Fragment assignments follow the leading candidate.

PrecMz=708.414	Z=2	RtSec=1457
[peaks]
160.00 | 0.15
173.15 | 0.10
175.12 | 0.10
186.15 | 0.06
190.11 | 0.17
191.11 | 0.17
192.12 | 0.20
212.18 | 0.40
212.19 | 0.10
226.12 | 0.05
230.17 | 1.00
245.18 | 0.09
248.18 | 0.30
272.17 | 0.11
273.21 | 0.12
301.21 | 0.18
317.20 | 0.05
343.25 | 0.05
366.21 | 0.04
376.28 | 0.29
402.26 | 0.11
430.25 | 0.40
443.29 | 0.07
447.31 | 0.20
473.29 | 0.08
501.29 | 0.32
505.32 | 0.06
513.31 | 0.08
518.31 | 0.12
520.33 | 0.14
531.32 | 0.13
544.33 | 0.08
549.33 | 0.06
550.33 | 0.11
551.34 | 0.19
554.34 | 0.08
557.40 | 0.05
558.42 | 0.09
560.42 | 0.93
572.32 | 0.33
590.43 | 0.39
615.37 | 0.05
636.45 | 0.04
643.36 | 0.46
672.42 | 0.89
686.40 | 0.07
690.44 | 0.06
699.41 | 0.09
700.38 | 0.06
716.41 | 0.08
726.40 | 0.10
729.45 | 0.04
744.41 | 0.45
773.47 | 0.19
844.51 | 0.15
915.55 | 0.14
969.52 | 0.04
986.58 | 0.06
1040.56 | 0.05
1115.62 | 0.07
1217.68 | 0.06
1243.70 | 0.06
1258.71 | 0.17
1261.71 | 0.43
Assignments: 376.28: y1+, 447.31: y2+, 672.42: y4+, 773.47: y5+, 844.51: y6+, 915.55: y7+, 986.58: y8+, 1115.62: y9+, 301.21: b1+, 430.25: b2+, 501.29: b3+, 572.32: b4+, 643.36: b5+, 744.41: b6+, 969.52: b8+, 1040.56: b9+, 726.40: b6-H2O+, 273.21: a1+, 402.26: a2+, 473.29: a3+, 544.33: a4+, 615.37: a5+, 716.41: a6+, 699.41: precursor-H2O++, 226.12: PQ internal, 230.17: intact tag
Peptide: [TMT6plex]-AEAAATPQAK[TMT6plex] (almost certain)
Modified residues: a TMT 6/10/11-plex tag on the N-terminus and a TMT 6/10/11-plex tag on K10; Share of listed intensity explained: 52%; Cleavages seen: 8 of 9; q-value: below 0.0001; Protein match: Photosystem I reaction center subunit III (psaF, P31083)

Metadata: The sample is from Synechococcus elongatus PCC 7942 = FACHB-805. Conditions of this sample: strain: PCC 7942; method: TMT labelling, nanoLC-MS/MS Q Exactive HF-X, HCD DDA; mixed conditions: uninduced, 2 h induced, 4 h induced degron system (3 replicates each). Enzyme used for proteolysis: trypsin.